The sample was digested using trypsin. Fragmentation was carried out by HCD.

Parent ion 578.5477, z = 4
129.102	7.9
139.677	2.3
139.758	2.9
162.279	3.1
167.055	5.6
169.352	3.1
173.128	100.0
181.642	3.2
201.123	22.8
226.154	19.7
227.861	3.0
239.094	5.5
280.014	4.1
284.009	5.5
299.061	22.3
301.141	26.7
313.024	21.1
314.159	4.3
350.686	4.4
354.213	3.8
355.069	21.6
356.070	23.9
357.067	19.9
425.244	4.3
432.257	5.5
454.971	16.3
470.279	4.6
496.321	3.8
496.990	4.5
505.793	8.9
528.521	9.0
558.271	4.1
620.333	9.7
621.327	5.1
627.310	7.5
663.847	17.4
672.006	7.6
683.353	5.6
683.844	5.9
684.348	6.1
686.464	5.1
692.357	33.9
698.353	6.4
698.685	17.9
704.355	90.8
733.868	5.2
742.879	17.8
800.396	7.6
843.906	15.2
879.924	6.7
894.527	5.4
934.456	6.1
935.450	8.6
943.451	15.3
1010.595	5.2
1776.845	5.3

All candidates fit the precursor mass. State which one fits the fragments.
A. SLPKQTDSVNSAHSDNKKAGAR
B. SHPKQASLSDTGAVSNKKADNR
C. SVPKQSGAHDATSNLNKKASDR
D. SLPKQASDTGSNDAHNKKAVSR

It's D: SLPKQASDTGSNDAHNKKAVSR. Ion matches (b and y): 6 for A, 2 for B, 0 for C and 15 for D.

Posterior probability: 99%
Interpreted peaks:
y4 432.257
y8++ 470.279
y9 +A 1010.595
y9++ 505.793
y11++ +ND 620.333
y12++ +S 663.847
y13++ +G 692.357
y14++ +T 742.879
y15++ +D 800.396
y16++ +S 843.906
y18++ +QA 943.451
y19+++ +K 672.006
y20+++ +P 704.355
y20++++ 528.521
b2 +SL 201.123
b18+++ 627.310
y13-H2O++ 683.353
y13-NH3++ 683.844
y14-H2O++ 733.868
y18-H2O++ 934.456
a2 173.128
internal PK 226.154
internal PKQ 354.213
y13-NH3++ M+1 684.348